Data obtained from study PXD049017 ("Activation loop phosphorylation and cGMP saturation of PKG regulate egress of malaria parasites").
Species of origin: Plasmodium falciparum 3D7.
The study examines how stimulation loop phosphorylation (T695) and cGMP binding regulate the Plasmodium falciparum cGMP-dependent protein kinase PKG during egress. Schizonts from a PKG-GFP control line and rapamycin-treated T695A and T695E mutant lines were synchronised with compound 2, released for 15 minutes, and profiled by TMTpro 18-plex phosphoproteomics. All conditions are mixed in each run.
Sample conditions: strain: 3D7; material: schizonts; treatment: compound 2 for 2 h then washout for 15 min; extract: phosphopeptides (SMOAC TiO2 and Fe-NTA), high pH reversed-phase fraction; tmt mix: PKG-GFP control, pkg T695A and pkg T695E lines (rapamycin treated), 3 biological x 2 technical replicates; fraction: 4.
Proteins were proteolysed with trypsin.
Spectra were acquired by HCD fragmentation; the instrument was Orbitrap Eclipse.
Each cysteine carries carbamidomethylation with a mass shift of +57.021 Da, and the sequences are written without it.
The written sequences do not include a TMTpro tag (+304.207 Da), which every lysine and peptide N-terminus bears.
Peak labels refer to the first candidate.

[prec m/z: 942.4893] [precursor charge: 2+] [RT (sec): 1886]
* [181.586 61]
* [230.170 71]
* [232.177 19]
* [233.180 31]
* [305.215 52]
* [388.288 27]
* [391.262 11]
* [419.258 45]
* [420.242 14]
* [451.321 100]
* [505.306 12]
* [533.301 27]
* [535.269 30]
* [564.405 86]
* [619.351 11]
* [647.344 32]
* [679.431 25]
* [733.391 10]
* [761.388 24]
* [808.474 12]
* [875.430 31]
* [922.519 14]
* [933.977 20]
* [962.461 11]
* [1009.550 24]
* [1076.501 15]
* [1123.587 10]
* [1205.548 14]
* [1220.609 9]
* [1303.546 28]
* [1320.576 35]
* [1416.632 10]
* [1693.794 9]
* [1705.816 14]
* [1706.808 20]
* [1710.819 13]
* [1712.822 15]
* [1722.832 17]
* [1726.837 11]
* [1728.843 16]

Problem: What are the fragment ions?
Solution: 451.321 is y1, 564.405 is y2, 305.215 is cleaved tag, 419.258 is b1, 1320.576 is b9, 647.344 is b3, 875.430 is b5, 1303.546 is b9-NH3, 533.301 is b2, 679.431 is y3, 1009.550 is y6, 761.388 is b4, 933.977 is precursor-NH3++, 1076.501 is b7, 922.519 is y5, 1205.548 is b8, 505.306 is a2, 808.474 is y4, 962.461 is b6, 391.262 is a1, 619.351 is a3, 733.391 is a4, 1123.587 is y7, 1416.632 is b10-NH3, 1220.609 is y8-NH3

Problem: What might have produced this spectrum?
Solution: NNNNNSNEDLK
Estimated probability: 99%
Other candidates: none

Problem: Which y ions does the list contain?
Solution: y1, y2, y3, y4, y5, y6 and y7.

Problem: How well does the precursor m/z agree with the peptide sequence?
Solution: Calculated m/z: 942.4888; error: +0.5 ppm.